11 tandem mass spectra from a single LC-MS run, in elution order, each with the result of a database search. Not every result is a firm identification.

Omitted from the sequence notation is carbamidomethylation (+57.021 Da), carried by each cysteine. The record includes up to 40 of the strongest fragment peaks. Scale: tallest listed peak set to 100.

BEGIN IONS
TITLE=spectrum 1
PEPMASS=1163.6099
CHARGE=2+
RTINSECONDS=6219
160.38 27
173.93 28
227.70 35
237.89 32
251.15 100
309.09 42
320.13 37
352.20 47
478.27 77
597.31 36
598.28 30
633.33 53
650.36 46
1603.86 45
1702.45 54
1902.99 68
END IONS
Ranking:
1. LHTAPMAPVAAAYPAAAAPPPPSR with an M+1 precursor (85%)
Peak annotations:
650.36 → y6+
633.33 → y13++
1603.86 → y17+
1902.99 → y20+
251.15 → b2+
352.20 → b3+

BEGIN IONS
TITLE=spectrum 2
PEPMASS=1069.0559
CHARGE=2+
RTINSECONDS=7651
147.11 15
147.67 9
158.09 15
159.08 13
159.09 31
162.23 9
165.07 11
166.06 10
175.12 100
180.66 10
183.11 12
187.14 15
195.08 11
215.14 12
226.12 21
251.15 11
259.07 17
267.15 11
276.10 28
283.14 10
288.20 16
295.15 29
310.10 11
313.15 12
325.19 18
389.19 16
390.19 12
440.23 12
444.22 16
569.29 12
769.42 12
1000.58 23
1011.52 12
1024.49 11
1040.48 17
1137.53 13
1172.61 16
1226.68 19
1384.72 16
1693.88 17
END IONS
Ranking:
1. DATRPPSWPEPQSISVTLR (90%)
Peak annotations:
175.12 → y1+
288.20 → y2+
1000.58 → y9+
1226.68 → y11+
1693.88 → y15+
1011.52 → y18++
444.22 → b4+
1137.53 → b10+
158.09 → y1-NH3+
159.08 → a2+
187.14 → internal-TL-CO
215.14 → internal-TL
226.12 → internal-PQ
159.09 → imm W

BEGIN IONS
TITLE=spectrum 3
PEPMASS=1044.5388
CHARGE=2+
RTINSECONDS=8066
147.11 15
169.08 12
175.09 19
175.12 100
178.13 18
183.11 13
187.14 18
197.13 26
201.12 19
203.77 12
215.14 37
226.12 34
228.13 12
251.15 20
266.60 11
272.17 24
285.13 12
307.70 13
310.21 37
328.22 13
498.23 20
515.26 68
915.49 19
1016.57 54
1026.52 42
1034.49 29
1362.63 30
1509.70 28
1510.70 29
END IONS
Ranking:
1. LTILHFNDVYNIEPQDR with an M+1 precursor (90%)
Peak annotations:
175.12 → y1+
515.26 → y4+
1034.49 → y8+
1362.63 → y11+
1509.70 → y12+
215.14 → b2+
328.22 → b3+
498.23 → y4-NH3+
197.13 → b2-H2O+
310.21 → b3-H2O+
187.14 → a2+
226.12 → internal-PQ
228.13 → internal-NI
251.15 → internal-LH
285.13 → internal-HF
1510.70 → y12+ isotope

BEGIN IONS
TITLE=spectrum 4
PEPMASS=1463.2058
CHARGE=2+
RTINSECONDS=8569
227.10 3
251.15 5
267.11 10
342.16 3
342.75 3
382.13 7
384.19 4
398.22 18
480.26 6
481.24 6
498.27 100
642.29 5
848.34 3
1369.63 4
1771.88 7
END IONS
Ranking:
1. FLHEDKPEFINYIAFSCTVDPPER with an M+1 precursor (55%)
Peak annotations:
498.27 → y4+
398.22 → b3+
642.29 → b5+
384.19 → y3-NH3+
480.26 → y4-H2O+
481.24 → y4-NH3+
227.10 → internal-PE
251.15 → internal-LH
267.11 → internal-HE
382.13 → internal-HED

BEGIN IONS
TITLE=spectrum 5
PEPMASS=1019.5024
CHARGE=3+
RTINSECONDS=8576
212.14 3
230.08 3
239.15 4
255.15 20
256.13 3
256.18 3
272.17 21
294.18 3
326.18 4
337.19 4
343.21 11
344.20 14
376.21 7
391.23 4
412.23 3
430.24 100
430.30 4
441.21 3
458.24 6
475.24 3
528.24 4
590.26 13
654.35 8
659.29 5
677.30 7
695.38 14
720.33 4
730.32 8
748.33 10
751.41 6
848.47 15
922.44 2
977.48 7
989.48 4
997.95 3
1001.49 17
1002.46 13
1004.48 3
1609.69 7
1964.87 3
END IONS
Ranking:
1. VRNPLDTSNFDNFDNVDLEPPPVPADR with an M+3 precursor (40%)
2. VRNPLDTSNFDNFDN[Deamidated]VDLEPPPVPADR with an M+2 precursor (5%)
3. VRNPLDTSNFDN[Deamidated]FDNVDLEPPPVPADR with an M+2 precursor (5%)
4. VRNPLDTSN[Deamidated]FDNFDNVDLEPPPVPADR with an M+2 precursor (5%)
Peak annotations, assuming the first:
458.24 → y4+
654.35 → y6+
751.41 → y7+
376.21 → y7++
848.47 → y8+
256.18 → b2+
695.38 → b6+
441.21 → y4-NH3+
239.15 → b2-NH3+

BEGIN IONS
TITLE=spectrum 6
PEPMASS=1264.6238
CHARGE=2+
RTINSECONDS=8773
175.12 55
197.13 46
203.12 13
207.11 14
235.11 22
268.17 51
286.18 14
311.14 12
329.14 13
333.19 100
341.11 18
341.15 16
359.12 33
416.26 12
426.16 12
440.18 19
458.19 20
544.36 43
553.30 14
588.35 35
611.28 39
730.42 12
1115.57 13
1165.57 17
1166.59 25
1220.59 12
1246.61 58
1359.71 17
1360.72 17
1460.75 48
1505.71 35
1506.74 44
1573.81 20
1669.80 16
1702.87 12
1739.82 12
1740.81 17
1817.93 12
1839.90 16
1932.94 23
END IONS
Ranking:
1. LTAYFDDQ[Deamidated]LTLMQQEADQIRK (98%)
Peak annotations:
544.36 → y4+
730.42 → y6+
1115.57 → y9+
1246.61 → y10+
1359.71 → y11+
1460.75 → y12+
1573.81 → y13+
1702.87 → y14+
1817.93 → y15+
1932.94 → y16+
286.18 → b3+
1669.80 → b14+
197.13 → b2-H2O+
268.17 → b3-H2O+
329.14 → internal-QEA
426.16 → internal-YFD
1360.72 → y11+ isotope

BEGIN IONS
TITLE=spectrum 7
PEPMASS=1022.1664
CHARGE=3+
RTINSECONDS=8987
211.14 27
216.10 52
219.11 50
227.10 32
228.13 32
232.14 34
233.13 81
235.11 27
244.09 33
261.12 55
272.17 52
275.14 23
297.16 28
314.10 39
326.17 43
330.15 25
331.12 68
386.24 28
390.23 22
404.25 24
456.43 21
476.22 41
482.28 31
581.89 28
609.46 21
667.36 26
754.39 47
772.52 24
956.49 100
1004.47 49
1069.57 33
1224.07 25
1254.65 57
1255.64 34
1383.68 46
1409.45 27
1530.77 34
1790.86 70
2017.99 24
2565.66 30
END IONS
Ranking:
1. AFSQDVYGVAFSPYFEGQLTTSGQGHIR with an M+2 precursor (90%)
Peak annotations:
482.28 → y4+
667.36 → y6+
754.39 → y7+
956.49 → y9+
1069.57 → y10+
1254.65 → y12+
1383.68 → y13+
1530.77 → y14+
1790.86 → y16+
219.11 → b2+
233.13 → y4-NH3++
297.16 → y5-NH3++
1004.47 → y18-NH3++
216.10 → internal-SQ
228.13 → internal-GVA
235.11 → internal-FS
244.09 → internal-QD
261.12 → internal-PY
331.12 → internal-SQD

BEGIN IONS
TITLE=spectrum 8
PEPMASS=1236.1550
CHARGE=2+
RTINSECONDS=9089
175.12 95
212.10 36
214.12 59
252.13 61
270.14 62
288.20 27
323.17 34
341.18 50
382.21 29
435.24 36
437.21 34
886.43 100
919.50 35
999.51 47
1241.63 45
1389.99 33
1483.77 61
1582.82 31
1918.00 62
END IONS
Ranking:
1. VNPATAPTHVLELELPGGEEELR (90%)
Peak annotations:
175.12 → y1+
288.20 → y2+
886.43 → y8+
999.51 → y9+
1241.63 → y11+
1483.77 → y13+
1582.82 → y14+
1918.00 → y17+
214.12 → b2+
382.21 → b4+
212.10 → internal-NP
252.13 → internal-PAT-H2O
270.14 → internal-PAT
341.18 → internal-PATA

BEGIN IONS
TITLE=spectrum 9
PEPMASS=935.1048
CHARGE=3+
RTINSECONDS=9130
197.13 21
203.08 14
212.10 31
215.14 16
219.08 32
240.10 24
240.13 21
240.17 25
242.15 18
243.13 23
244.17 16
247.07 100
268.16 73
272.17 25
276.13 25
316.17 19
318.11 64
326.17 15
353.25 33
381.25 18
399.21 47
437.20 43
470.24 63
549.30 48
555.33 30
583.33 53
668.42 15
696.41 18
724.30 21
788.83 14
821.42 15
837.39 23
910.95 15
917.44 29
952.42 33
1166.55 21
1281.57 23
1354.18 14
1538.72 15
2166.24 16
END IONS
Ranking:
1. MDAFQTAIEQQKEDTLDITADMMR with an M+2 precursor (85%)
Peak annotations:
437.20 → y3+
724.30 → y6+
837.39 → y7+
952.42 → y8+
1166.55 → y10+
1281.57 → y11+
1538.72 → y13+
247.07 → b2+
318.11 → b3+
219.08 → a2+

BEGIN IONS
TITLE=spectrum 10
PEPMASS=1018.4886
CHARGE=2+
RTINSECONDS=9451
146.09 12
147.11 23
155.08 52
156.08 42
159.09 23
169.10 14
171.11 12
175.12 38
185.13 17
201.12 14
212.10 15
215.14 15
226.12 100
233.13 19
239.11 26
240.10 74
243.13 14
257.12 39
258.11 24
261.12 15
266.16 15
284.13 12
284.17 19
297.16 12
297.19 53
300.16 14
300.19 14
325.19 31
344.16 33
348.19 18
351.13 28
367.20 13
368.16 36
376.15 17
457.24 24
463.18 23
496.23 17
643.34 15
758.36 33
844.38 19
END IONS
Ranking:
1. PGAVYTLDEFVSEQSEHK (85%)
Peak annotations:
147.11 → y1+
284.17 → y2+
844.38 → y7+
155.08 → b2+
226.12 → b3+
325.19 → b4+
266.16 → y2-H2O+
297.19 → a4+

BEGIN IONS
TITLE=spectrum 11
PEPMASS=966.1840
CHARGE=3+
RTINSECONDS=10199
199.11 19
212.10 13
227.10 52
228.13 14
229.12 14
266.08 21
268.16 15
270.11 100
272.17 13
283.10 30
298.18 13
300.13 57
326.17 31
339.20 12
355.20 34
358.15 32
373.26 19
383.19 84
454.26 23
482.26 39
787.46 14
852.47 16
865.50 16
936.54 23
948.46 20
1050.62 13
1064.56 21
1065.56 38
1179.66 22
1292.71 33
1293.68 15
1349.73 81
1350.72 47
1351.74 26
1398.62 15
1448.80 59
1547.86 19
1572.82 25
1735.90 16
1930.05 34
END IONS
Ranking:
1. NGQVELPEVPGDLVVGGGELAGQALALHR with an M+1 precursor (90%)
Peak annotations:
865.50 → y8+
936.54 → y9+
1292.71 → y13+
1349.73 → y14+
1448.80 → y15+
1547.86 → y16+
1930.05 → y20+
300.13 → b3+
283.10 → b3-NH3+
270.11 → internal-PGD
326.17 → internal-PEV
383.19 → internal-EVPG
482.26 → internal-PGDLV

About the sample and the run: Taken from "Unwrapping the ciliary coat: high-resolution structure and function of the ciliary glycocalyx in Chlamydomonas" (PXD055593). Biological source: Chlamydomonas reinhardtii. The study characterises the ciliary glycocalyx of Chlamydomonas reinhardtii, whose main component is the mucin-like glycoprotein FMG1B, using cryo-EM, cryo-ET and proteomics, and compares wild type with fmg1b and fmg1a-fmg1b mutants. The runs deposited here are in-source CID LC-MS/MS analyses of isolated cilia from the wild-type strain, used to identify N-glycosites of FMG1B. Sample details: strain: M32; genotype: wild type; material: isolated cilia. Digestion: trypsin. Spectra were recorded on Q Exactive HF using HCD fragmentation.